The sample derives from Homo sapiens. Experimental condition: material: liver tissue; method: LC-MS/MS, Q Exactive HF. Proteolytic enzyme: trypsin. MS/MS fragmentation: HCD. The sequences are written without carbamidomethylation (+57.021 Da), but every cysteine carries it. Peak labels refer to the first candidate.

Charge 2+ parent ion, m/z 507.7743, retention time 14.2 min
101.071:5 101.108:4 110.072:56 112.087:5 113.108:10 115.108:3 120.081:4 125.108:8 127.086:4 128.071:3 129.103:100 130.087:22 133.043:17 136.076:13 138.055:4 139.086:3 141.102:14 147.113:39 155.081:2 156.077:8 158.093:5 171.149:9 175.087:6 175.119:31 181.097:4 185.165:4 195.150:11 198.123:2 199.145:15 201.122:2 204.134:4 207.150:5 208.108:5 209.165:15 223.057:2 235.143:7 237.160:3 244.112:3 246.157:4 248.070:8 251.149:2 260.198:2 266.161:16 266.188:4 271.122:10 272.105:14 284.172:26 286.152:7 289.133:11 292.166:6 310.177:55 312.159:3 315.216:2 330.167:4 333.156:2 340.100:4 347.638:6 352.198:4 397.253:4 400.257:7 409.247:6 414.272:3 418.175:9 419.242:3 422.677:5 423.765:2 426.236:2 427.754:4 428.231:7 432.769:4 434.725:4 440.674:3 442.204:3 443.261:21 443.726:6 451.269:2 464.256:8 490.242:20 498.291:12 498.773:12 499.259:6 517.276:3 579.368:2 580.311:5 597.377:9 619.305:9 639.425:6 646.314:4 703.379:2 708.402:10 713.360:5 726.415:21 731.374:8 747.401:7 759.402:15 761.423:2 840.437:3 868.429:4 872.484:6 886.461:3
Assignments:
147.113	y1
284.172	y2
397.253	y3
597.377	y5
726.415	y6
427.754	y7++
289.133	b2
418.175	b3
731.374	b6
868.429	b7
434.725	b7++
129.103	y1-H2O
130.087	y1-NH3
266.161	y2-H2O
579.368	y5-H2O
708.402	y6-H2O
419.242	y7-NH3++
271.122	b2-H2O
272.105	b2-NH3
713.360	b6-H2O
133.043	a1
703.379	a6
840.437	a7
498.773	precursor-H2O++
499.259	precursor-NH3++
330.167	internal-EVT
352.198	internal-TLH
451.269	internal-VTLH
101.108	Imm-K
110.072	Imm-H
Peptide call: CKEVTLHK (prob. 98%)
Mods: only the fixed ones; Chemical formula: C43H75N13O13S; Cleavages seen: 6 of 7; Source protein: Regulator of nonsense transcripts 1 (UPF1, Q92900); Position in protein: 165-172; Residues the ladder does not order: V4-T5